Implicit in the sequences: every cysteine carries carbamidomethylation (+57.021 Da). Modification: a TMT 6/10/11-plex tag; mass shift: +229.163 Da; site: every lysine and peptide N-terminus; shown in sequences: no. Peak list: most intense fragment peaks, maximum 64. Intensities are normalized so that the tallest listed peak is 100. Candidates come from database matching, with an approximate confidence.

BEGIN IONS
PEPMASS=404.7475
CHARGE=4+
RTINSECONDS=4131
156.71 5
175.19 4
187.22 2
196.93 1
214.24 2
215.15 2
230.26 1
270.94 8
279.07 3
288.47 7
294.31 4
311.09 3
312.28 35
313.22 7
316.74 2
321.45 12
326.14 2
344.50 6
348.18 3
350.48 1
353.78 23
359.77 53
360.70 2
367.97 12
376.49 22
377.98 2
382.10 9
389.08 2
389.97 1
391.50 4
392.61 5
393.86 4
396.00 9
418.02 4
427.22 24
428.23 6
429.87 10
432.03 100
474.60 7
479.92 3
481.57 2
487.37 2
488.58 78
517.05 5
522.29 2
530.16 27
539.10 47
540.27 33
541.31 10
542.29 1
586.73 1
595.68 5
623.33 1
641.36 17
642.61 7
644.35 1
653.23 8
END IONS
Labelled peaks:
mz,ion
175.19,y1
312.28,y2
427.22,y3
270.94,y4²⁺
641.36,y5
321.45,y5²⁺
377.98,y6²⁺
367.97,b2²⁺
432.03,b3²⁺
488.58,b4²⁺
539.10,b5²⁺
653.23,b7²⁺
428.23,y3 isotope
Putative peptide: KFQITIDHR [0.99]
Modifications: only the fixed ones | Chemical formula: C68[13C]8H124N18[15N]2O18 | Monoisotopic mass: 1614.9612 Da | Cleavages seen: 7 of 8 | Protein's organism: Paratrimastix pyriformis | Neutral mass: 1614.961 Da

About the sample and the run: The sample was taken from Paratrimastix pyriformis. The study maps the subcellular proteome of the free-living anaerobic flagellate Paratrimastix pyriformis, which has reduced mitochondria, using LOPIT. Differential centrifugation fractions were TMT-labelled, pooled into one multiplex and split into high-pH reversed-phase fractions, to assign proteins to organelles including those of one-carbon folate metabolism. Sample details: material: cells; tmt channels: differential centrifugation subcellular fractions (LOPIT). The proteins underwent trypsin digestion. Instrument used: Orbitrap Fusion. Fragmentation used: CID. Fragments were measured at unit resolution, so match them within 0.5 m/z.